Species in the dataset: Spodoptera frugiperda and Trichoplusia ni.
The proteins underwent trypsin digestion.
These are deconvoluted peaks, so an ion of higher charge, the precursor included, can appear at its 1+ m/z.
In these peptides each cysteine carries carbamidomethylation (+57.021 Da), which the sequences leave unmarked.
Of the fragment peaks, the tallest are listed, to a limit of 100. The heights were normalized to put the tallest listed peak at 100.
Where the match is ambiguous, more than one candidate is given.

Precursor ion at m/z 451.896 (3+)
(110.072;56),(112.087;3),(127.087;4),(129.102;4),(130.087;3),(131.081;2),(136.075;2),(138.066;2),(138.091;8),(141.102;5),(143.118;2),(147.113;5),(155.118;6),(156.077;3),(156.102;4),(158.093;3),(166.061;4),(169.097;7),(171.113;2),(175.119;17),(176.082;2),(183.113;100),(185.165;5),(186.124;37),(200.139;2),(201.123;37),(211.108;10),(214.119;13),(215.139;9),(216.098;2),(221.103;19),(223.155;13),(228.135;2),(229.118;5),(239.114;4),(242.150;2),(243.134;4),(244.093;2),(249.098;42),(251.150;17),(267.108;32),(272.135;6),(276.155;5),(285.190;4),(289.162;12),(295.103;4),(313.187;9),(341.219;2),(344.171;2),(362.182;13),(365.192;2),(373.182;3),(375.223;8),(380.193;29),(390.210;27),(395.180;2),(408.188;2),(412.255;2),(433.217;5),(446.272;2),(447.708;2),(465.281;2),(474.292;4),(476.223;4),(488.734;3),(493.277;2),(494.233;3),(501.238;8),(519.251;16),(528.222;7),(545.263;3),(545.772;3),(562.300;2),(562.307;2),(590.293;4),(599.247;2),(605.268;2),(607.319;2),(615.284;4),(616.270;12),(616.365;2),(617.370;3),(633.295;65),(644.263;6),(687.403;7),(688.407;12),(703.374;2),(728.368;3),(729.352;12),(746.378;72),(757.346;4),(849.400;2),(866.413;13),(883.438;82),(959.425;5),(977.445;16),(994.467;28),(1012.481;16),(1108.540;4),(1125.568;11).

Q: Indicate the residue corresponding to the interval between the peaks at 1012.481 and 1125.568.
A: Between the peaks lies a gap of 113.087, matching leucine or isoleucine (L/I), for which the residue mass is 113.084.

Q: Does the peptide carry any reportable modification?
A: No, there is none to report.

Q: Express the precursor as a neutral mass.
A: Multiplying (m/z − 1.00728) by 3 gives a neutral mass of 1352.666 Da.

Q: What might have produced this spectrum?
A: EVIEHLNETNR
Assignment confidence: near certain, 99%

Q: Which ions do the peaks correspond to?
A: 110.072: immonium H | 112.087: immonium R-NH3 | 158.093: y1-NH3 | 175.119: y1 | 200.139: int LN-CO | 201.123: a2 | 211.108: b2-H2O | 215.139: int IE-CO | 216.098: int TN | 223.155: int HL-CO | 228.135: int LN | 229.118: b2 | 239.114: int EH-CO | 243.134: int IE | 244.093: int NE | 249.098: int EH-H2O | 251.150: int HL | 267.108: int EH | 272.135: y2-NH3 | 289.162: y2 | 362.182: int IEH-H2O | 365.192: int HLN | 373.182: y3-NH3 | 380.193: int IEH | 390.210: y3 | 433.217: y7-H2O^2 | 493.277: int IEHL | 494.233: int EHLN | 501.238: y4-H2O | 519.251: y4 | 615.284: y5-H2O | 616.270: y5-NH3 | 633.295: y5 | 703.374: b6-H2O | 728.368: y6-H2O | 729.352: y6-NH3 | 746.378: y6 | 866.413: y7-NH3 | 883.438: y7 | 994.467: y8-H2O | 1012.481: y8 | 1108.540: y9-NH3 | 1125.568: y9

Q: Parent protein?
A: SFRICE_012769 (SFRICE_012769, A0A2H1W918, Spodoptera frugiperda), residues 795 to 805 (not unique: other genes encoding it, 2).

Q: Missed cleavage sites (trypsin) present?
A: No site was missed.

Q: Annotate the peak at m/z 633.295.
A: You are looking at y5 at m/z 633.295, which corresponds to the last 5 residues (NETNR), charge 1+.

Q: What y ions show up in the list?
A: y1, y2, y3, y4, y5, y6, y7, y8 and y9.